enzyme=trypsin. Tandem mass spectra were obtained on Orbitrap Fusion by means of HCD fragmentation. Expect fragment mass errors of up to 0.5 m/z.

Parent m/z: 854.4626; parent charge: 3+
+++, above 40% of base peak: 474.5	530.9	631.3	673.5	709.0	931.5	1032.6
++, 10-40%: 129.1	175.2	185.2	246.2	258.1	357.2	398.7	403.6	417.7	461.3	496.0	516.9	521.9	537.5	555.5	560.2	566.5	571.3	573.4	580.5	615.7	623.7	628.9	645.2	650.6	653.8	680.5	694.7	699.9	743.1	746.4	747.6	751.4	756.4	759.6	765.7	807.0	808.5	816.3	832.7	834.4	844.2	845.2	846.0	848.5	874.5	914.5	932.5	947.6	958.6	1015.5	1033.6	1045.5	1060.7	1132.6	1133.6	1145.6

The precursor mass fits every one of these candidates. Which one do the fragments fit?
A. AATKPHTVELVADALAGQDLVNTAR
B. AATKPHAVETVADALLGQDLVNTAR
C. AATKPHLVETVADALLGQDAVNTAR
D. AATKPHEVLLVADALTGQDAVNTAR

Chosen: D (AATKPHEVLLVADALTGQDAVNTAR).

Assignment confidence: almost certain
Fragment ions: [(175.2, "y(1)"), (246.2, "y(2)"), (461.3, "y(4)"), (474.5, "b(9)++"), (516.9, "y(10)++"), (530.9, "b(10)++"), (573.4, "y(11)++"), (580.5, "b(11)++"), (631.3, "y(6)"), (673.5, "b(13)++"), (699.9, "b(14)-H2O++"), (709.0, "b(14)++"), (746.4, "y(7)"), (747.6, "y(7) M+1"), (751.4, "y(15)++"), (765.7, "b(15)++"), (816.3, "b(16)++"), (834.4, "b(8)"), (848.5, "precursor-H2O+++"), (874.5, "y(8)"), (931.5, "y(9)"), (932.5, "y(9) M+1"), (947.6, "b(9)"), (1032.6, "y(10)"), (1033.6, "y(10) M+1"), (1060.7, "b(10)"), (1145.6, "y(11)")]